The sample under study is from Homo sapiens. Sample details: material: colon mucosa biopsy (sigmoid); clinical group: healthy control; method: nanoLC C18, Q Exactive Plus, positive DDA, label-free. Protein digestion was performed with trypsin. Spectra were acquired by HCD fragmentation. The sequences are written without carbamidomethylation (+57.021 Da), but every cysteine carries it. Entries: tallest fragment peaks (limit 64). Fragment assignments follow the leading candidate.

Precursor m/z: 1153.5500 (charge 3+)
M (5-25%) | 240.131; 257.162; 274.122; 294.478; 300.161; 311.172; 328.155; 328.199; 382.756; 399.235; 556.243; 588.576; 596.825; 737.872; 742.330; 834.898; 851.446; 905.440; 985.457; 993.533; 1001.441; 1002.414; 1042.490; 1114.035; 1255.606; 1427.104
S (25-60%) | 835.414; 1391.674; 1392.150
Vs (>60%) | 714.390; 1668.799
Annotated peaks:
- y6, 714.390
- y7, 851.446
- y9, 993.533
- y11, 1255.606
- y15, 1668.799
- y15^2+, 834.898
- y20^2+, 1114.035
- y25^2+, 1391.674
- b2, 257.162
- b3, 328.199
- b4, 399.235
- y5-18^2+, 300.161
- b2-17, 240.131
- b3-17, 311.172
- internal AAM, 274.122
Matches: {"VR(cit)AAMFPETLDEGMQIPSTQFDAAHPTNVQR": "80%", "VRAAMFPETLDEGMQIPSTQFDAAHPTNVQR picked at isotope +1": "5%"}
From protein: Catenin beta-1 (CTNNB1, P35222)
Observed mass: 3457.628 Da